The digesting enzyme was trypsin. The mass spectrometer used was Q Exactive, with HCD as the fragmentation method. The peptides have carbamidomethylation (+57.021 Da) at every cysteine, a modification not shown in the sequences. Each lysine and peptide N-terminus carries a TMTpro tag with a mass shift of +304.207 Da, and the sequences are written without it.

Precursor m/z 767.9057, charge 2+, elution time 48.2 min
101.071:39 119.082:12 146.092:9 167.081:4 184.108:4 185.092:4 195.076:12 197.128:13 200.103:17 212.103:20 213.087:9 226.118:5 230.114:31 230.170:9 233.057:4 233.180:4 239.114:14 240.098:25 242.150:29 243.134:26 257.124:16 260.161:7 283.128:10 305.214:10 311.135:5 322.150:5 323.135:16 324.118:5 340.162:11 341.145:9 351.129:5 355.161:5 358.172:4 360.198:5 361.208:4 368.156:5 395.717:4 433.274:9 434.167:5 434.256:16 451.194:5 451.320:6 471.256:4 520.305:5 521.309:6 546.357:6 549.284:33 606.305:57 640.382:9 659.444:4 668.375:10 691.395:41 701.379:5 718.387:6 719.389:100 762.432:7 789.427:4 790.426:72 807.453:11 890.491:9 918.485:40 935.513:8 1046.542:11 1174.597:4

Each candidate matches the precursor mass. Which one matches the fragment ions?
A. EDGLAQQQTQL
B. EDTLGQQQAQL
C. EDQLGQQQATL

Choice A, EDGLAQQQTQL. b and y ions that find a matching peak: 10 for A, 3 for B and 3 for C.

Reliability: 99%
Ion assignments:
b4: 719.389
b5: 790.426
b3: 606.305
a4: 691.395
b6: 918.485
imm Q: 101.071
b2: 549.284
QT internal: 230.114
y2-H2O: 242.150
y2-NH3: 243.134
QT-H2O internal: 212.103
AQ internal: 200.103
b1: 434.256
QQ internal: 257.124
b7: 1046.542
QQT-H2O internal: 340.162
tag ion: 305.214
a6: 890.491
a5: 762.432
y2: 260.161
b4-H2O: 701.379
y4-H2O: 471.256
b8: 1174.597
y3: 361.208
QQT internal: 358.172